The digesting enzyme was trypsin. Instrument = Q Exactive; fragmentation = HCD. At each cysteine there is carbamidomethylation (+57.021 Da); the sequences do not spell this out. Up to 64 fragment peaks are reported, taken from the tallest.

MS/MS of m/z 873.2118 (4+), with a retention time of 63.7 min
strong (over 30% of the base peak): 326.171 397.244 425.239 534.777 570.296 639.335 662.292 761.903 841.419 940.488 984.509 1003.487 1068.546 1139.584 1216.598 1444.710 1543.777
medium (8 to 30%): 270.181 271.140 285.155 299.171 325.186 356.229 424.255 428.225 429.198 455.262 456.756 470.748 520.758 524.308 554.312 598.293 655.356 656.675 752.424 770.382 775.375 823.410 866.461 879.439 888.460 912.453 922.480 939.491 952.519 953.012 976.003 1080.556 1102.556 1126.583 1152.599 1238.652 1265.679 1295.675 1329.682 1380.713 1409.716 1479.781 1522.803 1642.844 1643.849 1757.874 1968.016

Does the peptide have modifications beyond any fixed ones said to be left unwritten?
Yes: deamidation on N18 and oxidation on M29.

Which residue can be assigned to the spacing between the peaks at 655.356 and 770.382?
The two peaks differ by 115.026; this matches aspartate (D), residue mass 115.027.

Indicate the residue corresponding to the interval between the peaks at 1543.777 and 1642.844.
The spacing comes out at 99.067. That corresponds to valine (V), residue mass 99.068.

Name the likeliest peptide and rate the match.
GVIFHTDAVQAVGNIPIN[Deamidated]VVDLNVDLLSM[Oxidation]SGHK
ID confidence: 98%

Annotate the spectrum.
b3	270.181
int VGN	271.140
int GNI	285.155
int AVQ	299.171
int NIP	325.186
int PIN[Deamidated]	326.171
int PIN[Deamidated]V	425.239
y4	428.225
int N[Deamidated]VVD	429.198
b9^2+	470.748
int PIN[Deamidated]VV	524.308
b10^2+	534.777
b5	554.312
b11^2+	570.296
y6-CH4SO	598.293
b13-H2O^2+	639.335
b6	655.356
y18^3+	656.675
y6	662.292
b15^2+	761.903
b7	770.382
y7	775.375
b8-H2O	823.410
b8	841.419
y16^2+	879.439
y8	888.460
b9-H2O	922.480
y9-CH4SO	939.491
b9	940.488
y18-NH3^2+	976.003
y18^2+	984.509
y9	1003.487
b10	1068.546
y10	1102.556
y21^2+	1126.583
b11	1139.584
y11-CH4SO	1152.599
y11	1216.598
b12	1238.652
y12-CH4SO	1265.679
b13	1295.675
y12	1329.682
y13-CH4SO	1380.713
b14	1409.716
y13	1444.710
y14-CH4SO	1479.781
b15	1522.803
y14	1543.777
y15	1642.844
y15 isotope	1643.849
y16	1757.874
y18	1968.016